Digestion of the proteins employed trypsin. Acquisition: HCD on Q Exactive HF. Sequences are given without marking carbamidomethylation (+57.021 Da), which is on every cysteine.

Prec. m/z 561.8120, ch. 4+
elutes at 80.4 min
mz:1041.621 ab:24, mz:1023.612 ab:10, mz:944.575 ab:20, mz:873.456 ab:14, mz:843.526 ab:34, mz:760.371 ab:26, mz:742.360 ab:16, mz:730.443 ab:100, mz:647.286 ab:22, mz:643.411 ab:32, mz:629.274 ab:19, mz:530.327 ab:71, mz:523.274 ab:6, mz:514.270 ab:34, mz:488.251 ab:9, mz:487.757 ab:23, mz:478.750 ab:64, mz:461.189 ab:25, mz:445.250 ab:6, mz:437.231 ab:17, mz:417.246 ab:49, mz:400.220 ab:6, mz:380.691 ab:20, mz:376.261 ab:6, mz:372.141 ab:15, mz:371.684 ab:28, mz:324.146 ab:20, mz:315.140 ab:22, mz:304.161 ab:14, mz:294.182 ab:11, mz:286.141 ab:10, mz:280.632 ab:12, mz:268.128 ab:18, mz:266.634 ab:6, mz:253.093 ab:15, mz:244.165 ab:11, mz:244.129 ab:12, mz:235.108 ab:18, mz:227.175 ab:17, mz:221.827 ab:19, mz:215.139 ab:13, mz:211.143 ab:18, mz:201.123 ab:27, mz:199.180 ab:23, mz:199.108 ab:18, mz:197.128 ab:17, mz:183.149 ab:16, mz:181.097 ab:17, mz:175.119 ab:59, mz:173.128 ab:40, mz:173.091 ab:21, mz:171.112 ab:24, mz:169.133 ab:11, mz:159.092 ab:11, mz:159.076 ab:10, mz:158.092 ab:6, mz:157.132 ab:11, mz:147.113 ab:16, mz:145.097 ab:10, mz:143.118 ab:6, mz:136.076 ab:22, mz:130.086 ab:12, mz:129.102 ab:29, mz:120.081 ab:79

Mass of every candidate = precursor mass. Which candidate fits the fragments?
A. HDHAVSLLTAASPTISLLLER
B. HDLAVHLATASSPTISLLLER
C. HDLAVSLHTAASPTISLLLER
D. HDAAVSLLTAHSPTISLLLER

Candidate A. Matched b and y ions: 20 for A, 10 for B, 14 for C and 10 for D.

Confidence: 99%
Matched peaks:
ion	m/z
y6	730.443
y4	530.327
b9-H2O 2+	478.750
y1	175.119
y3	417.246
internal-SL-CO	173.128
b10-H2O 2+	514.270
y7	843.526
y5	643.411
b7-H2O 2+	371.684
internal-SL	201.123
b7	760.371
b4	461.189
y9	1041.621
internal-AV	171.112
internal-LL-CO	199.180
b9 2+	487.757
b6	647.286
b6-H2O 2+	315.140
internal-TA	173.091
y8	944.575
b7 2+	380.691
b6 2+	324.146
b6-H2O	629.274
internal-SPT-H2O	268.128
internal-PT	199.108
internal-PT-H2O	181.097
internal-LT-H2O	197.128
internal-LL	227.175
b8 2+	437.231
b7-H2O	742.360
b3-H2O	372.141
b2	253.093
y2	304.161
b8	873.456
internal-LT	215.139
b5 2+	280.632
internal-TAA	244.129
internal-AS	159.076
internal-TA-CO	145.097
internal-SPT	286.141
y9-H2O	1023.612
y1-NH3	158.092
b10 2+	523.274
internal-AV-CO	143.118
y3-NH3	400.220